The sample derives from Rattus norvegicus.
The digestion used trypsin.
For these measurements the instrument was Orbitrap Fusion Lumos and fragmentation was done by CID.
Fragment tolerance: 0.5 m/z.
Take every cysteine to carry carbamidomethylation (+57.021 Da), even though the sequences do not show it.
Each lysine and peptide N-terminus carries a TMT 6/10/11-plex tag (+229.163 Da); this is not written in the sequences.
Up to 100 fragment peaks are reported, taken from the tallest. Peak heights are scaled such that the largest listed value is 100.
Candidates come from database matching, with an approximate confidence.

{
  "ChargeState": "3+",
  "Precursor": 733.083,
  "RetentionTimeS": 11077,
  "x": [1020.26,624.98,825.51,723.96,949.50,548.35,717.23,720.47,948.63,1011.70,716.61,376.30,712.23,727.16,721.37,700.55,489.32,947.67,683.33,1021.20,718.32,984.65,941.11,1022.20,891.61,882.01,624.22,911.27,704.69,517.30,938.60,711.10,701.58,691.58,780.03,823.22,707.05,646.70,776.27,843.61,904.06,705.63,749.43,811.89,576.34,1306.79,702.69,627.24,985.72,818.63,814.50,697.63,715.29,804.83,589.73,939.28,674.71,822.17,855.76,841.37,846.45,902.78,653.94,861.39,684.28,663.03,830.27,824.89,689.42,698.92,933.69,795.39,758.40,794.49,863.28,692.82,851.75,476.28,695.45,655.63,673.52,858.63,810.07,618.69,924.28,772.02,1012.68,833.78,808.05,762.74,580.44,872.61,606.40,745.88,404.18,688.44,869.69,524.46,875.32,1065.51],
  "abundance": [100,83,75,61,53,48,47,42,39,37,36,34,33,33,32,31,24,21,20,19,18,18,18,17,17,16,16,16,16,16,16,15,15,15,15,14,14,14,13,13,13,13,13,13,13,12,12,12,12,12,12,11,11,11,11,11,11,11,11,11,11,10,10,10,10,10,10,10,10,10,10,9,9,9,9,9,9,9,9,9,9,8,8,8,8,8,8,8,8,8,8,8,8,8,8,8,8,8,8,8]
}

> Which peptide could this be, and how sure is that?
SVTGFLDKNNDLLFR
Probability: 0.99
Other contenders: none

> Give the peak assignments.
624.98  y8^2+
825.51  b11^2+
949.50  b7
548.35  y4
727.16  precursor-H2O^3+
489.32  a3
941.11  y14^2+
891.61  y13^2+ or y7
882.01  b12^2+
517.30  b3
938.60  b13^2+
711.10  b9^2+
1306.79  b8
653.94  b8^2+

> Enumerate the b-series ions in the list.
b3, b7, b8, b9, b11, b12 and b13.

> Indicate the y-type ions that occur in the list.
y4, y8 and y14.

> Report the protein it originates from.
Unconventional myosin-Ic (Myo1c, Q63355), residues 535 to 549.

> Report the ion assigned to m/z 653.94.
The m/z 653.94 peak is b8^2+, meaning the first 8 residues (SVTGFLDK), charge 2+.